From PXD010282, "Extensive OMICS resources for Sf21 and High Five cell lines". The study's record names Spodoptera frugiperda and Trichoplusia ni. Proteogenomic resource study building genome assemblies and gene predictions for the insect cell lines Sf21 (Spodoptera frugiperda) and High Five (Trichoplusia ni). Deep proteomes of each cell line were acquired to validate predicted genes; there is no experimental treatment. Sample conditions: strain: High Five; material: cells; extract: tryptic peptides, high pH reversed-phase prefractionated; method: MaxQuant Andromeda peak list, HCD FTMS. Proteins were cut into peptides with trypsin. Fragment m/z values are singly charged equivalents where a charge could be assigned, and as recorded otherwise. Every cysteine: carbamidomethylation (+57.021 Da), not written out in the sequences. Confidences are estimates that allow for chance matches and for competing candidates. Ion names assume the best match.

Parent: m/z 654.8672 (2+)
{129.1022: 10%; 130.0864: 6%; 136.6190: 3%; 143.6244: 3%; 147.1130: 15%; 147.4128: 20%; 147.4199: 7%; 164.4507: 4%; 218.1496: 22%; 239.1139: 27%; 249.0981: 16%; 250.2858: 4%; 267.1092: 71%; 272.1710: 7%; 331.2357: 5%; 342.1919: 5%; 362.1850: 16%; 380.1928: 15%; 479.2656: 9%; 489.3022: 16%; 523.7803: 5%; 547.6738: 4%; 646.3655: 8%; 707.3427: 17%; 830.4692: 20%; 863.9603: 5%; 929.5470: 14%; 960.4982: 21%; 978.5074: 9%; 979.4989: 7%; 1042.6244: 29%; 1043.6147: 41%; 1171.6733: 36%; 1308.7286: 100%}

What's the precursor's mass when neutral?
Neutral mass = 2 × (m/z − 1.00728) = 1307.720 Da.

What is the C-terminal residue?
The residue is lysine (K).

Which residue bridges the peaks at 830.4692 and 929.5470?
Here the gap is 99.0778, a match for valine (V) with its residue mass of 99.0684.

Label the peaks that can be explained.
1308.7286 is parent+; 267.1092 is b2+; 1171.6733 is y11+; 1042.6244 is y10+; 239.1139 is a2+; 218.1496 is y2+; 960.4982 is b9-H2O+; 830.4692 is y8+; 707.3427 is b6+; 489.3022 is y5+; 249.0981 is b2-H2O+; 362.1850 is b3-H2O+; 147.1130 is y1+; 380.1928 is b3+; 929.5470 is y9+; 129.1022 is y1-H2O+; 479.2656 is b4+; 978.5074 is b9+; 646.3655 is parent-NH3++; 130.0864 is y1-NH3+; 331.2357 is y3+

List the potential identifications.
HELVNNLGTIAK
Certainty: confident, 99%

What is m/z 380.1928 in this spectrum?
m/z 380.1928 is due to b3+, that is, the first 3 residues (HEL), charge 1+.

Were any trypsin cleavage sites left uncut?
None were missed.